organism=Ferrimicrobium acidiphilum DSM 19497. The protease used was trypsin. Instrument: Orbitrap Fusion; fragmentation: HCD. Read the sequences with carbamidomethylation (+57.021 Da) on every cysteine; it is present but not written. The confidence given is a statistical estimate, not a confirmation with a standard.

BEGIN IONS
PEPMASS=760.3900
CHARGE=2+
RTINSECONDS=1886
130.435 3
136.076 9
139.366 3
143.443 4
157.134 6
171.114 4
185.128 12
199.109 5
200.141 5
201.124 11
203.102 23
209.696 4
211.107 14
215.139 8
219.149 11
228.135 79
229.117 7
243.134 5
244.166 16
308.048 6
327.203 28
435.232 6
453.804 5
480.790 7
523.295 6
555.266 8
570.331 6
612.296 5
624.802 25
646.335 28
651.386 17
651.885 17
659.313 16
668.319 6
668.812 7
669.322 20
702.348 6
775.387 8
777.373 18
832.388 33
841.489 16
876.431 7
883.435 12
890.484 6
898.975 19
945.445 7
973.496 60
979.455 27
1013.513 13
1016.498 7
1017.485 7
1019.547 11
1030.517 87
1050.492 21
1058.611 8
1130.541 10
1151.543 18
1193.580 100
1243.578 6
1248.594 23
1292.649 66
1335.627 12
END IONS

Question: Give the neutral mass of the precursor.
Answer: The calculation (m/z − 1.00728) × 2 returns 1518.765 Da.

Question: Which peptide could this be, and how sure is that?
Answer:
#1 VQVYGPVMPNPYR, probability 99%

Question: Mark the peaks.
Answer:
- 1193.580: y10
- 1030.517: y9
- 228.135: b2
- 1292.649: y11
- 973.496: y8
- 327.203: b3
- 646.335: y5
- 777.373: y6
- 211.107: b2-NH3
- 136.076: immonium Y
- 702.348: y12-NH3++
- 435.232: y3
- 200.141: a2

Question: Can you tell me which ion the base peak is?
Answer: m/z: 1193.580 | Ion: y10 | Description: the last 10 residues (YGPVMPNPYR), charge 1+